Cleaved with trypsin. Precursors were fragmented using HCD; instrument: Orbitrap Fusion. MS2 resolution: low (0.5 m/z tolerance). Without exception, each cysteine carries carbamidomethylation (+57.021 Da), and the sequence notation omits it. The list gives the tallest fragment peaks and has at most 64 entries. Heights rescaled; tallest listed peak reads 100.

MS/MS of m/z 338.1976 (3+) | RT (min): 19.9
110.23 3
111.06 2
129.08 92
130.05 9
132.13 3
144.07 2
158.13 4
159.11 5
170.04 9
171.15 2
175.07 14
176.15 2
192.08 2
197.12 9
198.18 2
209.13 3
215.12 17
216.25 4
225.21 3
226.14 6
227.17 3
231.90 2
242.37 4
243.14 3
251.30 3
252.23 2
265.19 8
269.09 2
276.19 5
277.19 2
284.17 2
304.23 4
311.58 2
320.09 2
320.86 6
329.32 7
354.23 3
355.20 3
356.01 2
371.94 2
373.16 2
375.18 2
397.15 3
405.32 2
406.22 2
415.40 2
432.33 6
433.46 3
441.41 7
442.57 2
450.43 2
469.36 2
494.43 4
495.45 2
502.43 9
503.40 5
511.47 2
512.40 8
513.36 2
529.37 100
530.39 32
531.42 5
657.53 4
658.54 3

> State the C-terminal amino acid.
Arginine, symbol R.

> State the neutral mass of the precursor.
1011.571 Da, obtained as 3 × (m/z − 1.00728).

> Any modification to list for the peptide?
No modification to report.

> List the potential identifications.
1. IELKPQER (prob. 0.99)

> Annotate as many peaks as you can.
158.13 is y1-NH3 | 175.07 is y1 | 215.12 is a2 | 225.21 is b2-H2O | 265.19 is y4++ | 304.23 is y2 | 329.32 is y5++ | 432.33 is y3 | 450.43 is y7++ | 529.37 is y4 | 530.39 is y4 M+1 | 657.53 is y5

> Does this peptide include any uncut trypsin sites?
None present.